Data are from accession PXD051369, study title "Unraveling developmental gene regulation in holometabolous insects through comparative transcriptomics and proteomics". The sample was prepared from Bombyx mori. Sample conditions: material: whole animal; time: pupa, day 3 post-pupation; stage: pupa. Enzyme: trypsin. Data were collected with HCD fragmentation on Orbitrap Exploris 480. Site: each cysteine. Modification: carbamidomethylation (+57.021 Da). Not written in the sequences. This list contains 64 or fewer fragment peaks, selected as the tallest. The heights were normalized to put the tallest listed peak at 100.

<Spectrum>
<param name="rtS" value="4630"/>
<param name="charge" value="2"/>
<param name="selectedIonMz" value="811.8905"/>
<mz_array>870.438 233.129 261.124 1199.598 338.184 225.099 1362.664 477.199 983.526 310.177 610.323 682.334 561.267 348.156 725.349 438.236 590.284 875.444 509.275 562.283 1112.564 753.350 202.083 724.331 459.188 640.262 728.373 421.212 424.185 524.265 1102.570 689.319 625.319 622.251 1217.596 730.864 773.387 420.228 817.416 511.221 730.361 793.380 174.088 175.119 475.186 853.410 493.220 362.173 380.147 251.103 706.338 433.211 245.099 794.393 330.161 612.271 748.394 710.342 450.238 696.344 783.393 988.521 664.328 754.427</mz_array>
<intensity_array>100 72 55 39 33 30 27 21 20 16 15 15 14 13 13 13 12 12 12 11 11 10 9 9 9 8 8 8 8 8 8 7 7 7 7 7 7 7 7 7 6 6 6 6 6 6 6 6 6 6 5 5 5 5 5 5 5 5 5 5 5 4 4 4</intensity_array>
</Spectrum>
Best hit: YPYSELPYTAQYK
Chance of being right: 0.99
Calculated mass: 1621.7664 Da; Intensity explained: 69%; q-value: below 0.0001; Protein: Uncharacterized protein (101746622, A0A8R2AKZ3); Measured neutral mass: 1621.766 Da; Stretches of unproven order: Y12-K13
Labelled peaks: 310.177 (y2), 438.236 (y3), 509.275 (y4), 610.323 (y5), 773.387 (y6), 870.438 (y7), 983.526 (y8), 1112.564 (y9), 1199.598 (y10), 1362.664 (y11), 730.361 (y12++), 261.124 (b2), 424.185 (b3), 511.221 (b4), 640.262 (b5), 753.350 (b6), 420.228 (y3-H2O), 421.212 (y3-NH3), 853.410 (y7-NH3), 622.251 (b5-H2O), 233.129 (a2), 612.271 (a5), 725.349 (a6), 251.103 (int YS), 348.156 (int PYS), 362.173 (int PYT), 380.147 (int YSE), 433.211 (int PYTA), 477.199 (int PYSE), 561.267 (int PYTAQ), 590.284 (int PYSEL), 724.331 (int PYTAQY), 730.864 (y12++ isotope)